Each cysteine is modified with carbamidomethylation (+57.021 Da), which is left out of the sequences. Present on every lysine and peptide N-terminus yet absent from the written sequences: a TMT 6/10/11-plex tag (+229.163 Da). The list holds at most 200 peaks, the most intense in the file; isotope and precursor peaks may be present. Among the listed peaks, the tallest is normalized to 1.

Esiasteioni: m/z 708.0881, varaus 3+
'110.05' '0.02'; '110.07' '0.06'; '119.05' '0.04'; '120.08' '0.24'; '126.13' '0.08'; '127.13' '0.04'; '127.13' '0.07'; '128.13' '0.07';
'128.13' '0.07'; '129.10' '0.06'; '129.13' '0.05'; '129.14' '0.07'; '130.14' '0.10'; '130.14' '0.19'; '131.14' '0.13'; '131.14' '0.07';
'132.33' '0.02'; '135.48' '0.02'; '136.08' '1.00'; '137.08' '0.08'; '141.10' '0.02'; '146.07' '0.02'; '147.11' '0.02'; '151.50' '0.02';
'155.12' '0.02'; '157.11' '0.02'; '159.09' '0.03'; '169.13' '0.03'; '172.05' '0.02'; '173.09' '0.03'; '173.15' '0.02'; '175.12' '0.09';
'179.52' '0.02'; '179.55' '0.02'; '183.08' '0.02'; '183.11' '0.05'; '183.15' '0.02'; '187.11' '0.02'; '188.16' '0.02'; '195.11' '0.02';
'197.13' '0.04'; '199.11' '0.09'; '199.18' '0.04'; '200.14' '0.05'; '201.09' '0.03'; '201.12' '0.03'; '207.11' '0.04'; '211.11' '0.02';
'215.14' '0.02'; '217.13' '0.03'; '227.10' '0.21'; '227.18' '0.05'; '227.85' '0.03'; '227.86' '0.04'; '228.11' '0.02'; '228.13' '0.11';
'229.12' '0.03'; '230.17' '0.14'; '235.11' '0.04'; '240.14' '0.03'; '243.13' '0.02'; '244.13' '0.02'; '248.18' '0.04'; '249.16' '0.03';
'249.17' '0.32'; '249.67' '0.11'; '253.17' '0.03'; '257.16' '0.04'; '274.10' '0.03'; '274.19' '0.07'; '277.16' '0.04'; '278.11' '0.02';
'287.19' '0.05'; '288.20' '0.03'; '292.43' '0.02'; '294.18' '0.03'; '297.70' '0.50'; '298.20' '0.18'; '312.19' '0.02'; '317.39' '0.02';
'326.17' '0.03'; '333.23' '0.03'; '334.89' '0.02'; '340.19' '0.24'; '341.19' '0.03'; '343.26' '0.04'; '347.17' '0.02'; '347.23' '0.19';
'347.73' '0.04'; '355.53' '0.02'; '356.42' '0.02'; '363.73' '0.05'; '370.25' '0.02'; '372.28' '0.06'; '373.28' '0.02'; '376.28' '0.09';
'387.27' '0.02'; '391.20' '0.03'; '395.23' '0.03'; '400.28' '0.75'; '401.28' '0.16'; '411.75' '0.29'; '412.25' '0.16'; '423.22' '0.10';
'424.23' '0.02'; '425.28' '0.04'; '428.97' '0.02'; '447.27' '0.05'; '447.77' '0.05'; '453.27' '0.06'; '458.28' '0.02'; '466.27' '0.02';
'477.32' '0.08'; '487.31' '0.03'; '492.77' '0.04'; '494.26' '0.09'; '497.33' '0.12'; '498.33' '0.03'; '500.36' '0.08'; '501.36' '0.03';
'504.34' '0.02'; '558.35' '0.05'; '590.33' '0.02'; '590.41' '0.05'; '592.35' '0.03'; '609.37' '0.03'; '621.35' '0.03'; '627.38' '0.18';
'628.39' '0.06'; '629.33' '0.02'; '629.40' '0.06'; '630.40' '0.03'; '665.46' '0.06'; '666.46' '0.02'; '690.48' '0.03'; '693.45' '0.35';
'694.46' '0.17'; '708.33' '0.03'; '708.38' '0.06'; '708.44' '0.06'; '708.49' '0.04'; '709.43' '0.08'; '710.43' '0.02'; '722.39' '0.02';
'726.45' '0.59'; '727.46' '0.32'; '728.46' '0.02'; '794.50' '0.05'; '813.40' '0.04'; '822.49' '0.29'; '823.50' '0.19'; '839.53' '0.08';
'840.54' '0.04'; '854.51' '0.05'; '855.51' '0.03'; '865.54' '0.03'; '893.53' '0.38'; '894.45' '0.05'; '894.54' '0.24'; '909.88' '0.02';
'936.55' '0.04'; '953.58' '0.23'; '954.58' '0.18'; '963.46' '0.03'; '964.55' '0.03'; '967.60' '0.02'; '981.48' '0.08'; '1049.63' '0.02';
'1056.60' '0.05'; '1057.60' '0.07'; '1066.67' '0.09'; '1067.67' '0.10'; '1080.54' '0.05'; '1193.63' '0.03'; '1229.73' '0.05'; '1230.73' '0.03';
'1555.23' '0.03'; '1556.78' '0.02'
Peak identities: tag reporter at 126.13; tag reporter at 127.13; tag reporter at 127.13; tag reporter at 128.13; tag reporter at 128.13; tag reporter at 129.13; tag reporter at 129.14; tag reporter at 130.14; tag reporter at 130.14; tag reporter at 131.14; tag reporter at 131.14; Y immonium at 136.08; Y immonium iso1 at 137.08; internal PV-28 at 169.13; internal EA-28 at 173.09; internal EA-18 at 183.08; internal PP at 195.11; internal PV at 197.13; internal PE-28 at 199.11; internal LI-28 at 199.18; internal LN-28 at 200.14; internal EA at 201.09; internal VE-28 at 201.12; internal AY-28 at 207.11; internal VE-18 at 211.11; internal EL-28 at 215.14; internal PE at 227.10; internal LI at 227.18; internal LN at 228.13; internal VE at 229.12; intact tag at 230.17; internal AY at 235.11; internal EL at 243.13; internal YL-28 at 249.16; y2-17 at 257.16; y2 at 274.19; internal YL at 277.16; b1 at 287.19; internal PPV at 294.18; internal PVE at 326.17; internal IPE at 340.19; internal IPE iso1 at 341.19; y6(2+) at 363.73; y3-17 at 370.25; a2 at 372.28; y3 at 387.27; internal YLN at 391.20; b2 at 400.28; b2 iso1 at 401.28; internal PPVE at 423.22; internal PPVE iso1 at 424.23; internal IPEL at 453.27; internal PPVEA at 494.26; b3 at 497.33; b3 iso1 at 498.33; y4 at 500.36; y4 iso1 at 501.36; internal PELIR at 609.37; y5 at 629.40; y5 iso1 at 630.40; a5 at 665.46; a5 iso1 at 666.46; b5 at 693.45; b5 iso1 at 694.46; y6 at 726.45; y6 iso1 at 727.46; y6 iso2 at 728.46; a6 at 794.50; b6 at 822.49; b6 iso1 at 823.50; y7 at 839.53; y7 iso1 at 840.54; a7 at 865.54; b7 at 893.53; b7 iso1 at 894.54; y8-17 at 936.55; y8 at 953.58; y8 iso1 at 954.58; y9-17 at 1049.63; b8 at 1056.60; y9 at 1066.67; y9 iso1 at 1067.67; y10 at 1229.73; y10 iso1 at 1230.73
Peptide: GLPPVEAYLNIPELIRV
Estimated probability: 0.99
Modifications: only the fixed ones | Molecular formula: C97[13C]4H165N22[15N]O26 | Calculated mass: 2121.2401 Da | Precursor mass error: +1.1 ppm | Matched intensity: 64% | Cleavages seen: 14 of 16 | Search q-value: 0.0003 | From protein: Pyruvate carboxylase (Pcb, Q0E9E2) | Residues: 91-107 | Protein's organism: Drosophila melanogaster | Cleavage: one end was not made by the enzyme | Stretches of unproven order: P4-V5, R16-V17

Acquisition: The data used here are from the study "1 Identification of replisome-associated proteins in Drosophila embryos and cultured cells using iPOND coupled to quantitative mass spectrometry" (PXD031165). organism=Drosophila melanogaster. The sample: extract: iPOND streptavidin pull-down of EdU-labelled nascent chromatin; multiplexed conditions: EdU pulse and thymidine chase replicates. Digestion protease: trypsin. The technique used to fragment the peptides was HCD.